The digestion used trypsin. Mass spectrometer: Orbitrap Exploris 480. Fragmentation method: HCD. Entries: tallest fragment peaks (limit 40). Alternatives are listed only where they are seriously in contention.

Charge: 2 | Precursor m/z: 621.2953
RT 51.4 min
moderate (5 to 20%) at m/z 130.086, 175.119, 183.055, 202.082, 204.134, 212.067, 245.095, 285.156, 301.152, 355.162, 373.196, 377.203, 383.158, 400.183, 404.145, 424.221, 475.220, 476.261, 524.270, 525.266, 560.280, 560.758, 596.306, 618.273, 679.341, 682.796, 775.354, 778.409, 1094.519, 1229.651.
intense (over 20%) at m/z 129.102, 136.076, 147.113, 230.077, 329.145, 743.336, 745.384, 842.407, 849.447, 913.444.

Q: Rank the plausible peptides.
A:
1. DNVAVM(ox)ATGYGK (confidence 99%)

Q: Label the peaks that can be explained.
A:
129.10 y1-H2O
130.09 y1-NH3
136.08 immonium Y
147.11 y1
202.08 a2
204.13 y2
212.07 b2-H2O
230.08 b2
285.16 NVA internal
301.15 a3
329.15 b3
383.16 b4-NH3
400.18 b4
424.22 y4
525.27 y5
596.31 y6
679.34 y7-CH4SO
743.34 y7
778.41 y8-CH4SO
842.41 y8
849.45 y9-CH4SO
913.44 y9

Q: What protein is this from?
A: Bifunctional 3'-5' exonuclease/ATP-dependent helicase WRN (WRN, Q14191), residues 566 to 577.